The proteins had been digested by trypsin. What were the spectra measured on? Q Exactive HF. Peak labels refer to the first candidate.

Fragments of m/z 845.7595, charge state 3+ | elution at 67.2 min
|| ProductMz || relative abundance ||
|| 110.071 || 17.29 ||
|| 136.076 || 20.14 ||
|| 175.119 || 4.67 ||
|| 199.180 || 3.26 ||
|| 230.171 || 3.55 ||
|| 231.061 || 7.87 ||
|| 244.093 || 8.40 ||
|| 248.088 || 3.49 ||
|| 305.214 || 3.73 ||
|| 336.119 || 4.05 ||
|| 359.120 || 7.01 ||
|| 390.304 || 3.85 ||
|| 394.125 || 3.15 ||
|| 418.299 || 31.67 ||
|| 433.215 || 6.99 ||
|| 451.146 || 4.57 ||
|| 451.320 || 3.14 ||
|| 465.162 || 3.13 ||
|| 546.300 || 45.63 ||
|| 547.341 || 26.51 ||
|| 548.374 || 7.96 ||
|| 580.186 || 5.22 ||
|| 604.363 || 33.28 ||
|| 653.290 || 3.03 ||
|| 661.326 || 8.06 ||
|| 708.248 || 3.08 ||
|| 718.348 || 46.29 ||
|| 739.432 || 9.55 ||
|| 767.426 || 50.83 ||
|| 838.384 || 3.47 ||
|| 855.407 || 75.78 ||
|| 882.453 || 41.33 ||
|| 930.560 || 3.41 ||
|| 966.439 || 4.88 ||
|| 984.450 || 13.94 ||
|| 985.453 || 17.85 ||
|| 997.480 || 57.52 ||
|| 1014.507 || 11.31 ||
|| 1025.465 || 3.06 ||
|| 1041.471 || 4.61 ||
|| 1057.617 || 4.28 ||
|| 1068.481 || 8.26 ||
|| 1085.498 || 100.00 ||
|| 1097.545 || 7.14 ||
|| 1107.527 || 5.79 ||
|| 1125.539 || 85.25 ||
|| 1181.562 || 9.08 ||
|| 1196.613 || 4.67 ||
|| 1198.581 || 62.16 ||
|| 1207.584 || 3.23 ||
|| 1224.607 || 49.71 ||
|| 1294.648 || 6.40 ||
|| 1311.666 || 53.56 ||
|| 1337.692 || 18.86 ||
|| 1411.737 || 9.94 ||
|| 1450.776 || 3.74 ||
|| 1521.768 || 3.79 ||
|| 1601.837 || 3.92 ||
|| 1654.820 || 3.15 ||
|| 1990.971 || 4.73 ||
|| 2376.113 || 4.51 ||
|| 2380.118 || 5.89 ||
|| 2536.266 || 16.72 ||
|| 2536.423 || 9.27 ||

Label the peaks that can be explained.
175.119 -> y1 +R, 433.215 -> y4 +GNS, 546.300 -> y5 +L, 661.326 -> y6 +D, 718.348 -> y7 +G, 855.407 -> y8 +H, 984.450 -> y9 +E, 1085.498 -> y10 +T, 1198.581 -> y11 +I, 1311.666 -> y12 +L, 418.299 -> b1 +[TMTpro]-I, 547.341 -> b2 +E, 604.363 -> b3 +G, 767.426 -> b4 +Y, 882.453 -> b5 +D, 997.480 -> b6 +D, 1125.539 -> b7 +Q, 1224.607 -> b8 +V, 1337.692 -> b9 +L, 1450.776 -> b10 +I, 838.384 -> y8-NH3, 1068.481 -> y10-NH3, 1181.562 -> y11-NH3, 1294.648 -> y12-NH3, 1521.768 -> y14-NH3, 1107.527 -> b7-H2O, 1207.584 -> b8-NH3, 390.304 -> a1, 739.432 -> a4, 1097.545 -> a7, 1196.613 -> a8, 231.061 -> internal DD, 244.093 -> internal DQ, 336.119 -> internal GYD, 359.120 -> internal DDQ, 394.125 -> internal YDD, 451.146 -> internal GYDD, 465.162 -> internal EGYD, 110.071 -> H immonium, 136.076 -> Y immonium, 305.214 -> whole tag

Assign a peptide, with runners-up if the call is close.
{"[TMTpro]-IEGYDDQVLITEHGDLGNSR": 0.99}

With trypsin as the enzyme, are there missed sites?
No missed sites.

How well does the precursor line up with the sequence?
Error -0.3 ppm vs. calculated m/z 845.7597.

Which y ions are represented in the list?
y1, y4, y5, y6, y7, y8, y9, y10, y11 and y12.

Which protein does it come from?
F-actin-capping protein subunit alpha-1 (Capza1, B2GUZ5), residues 67 to 86 (not unique: other genes encoding it, 1).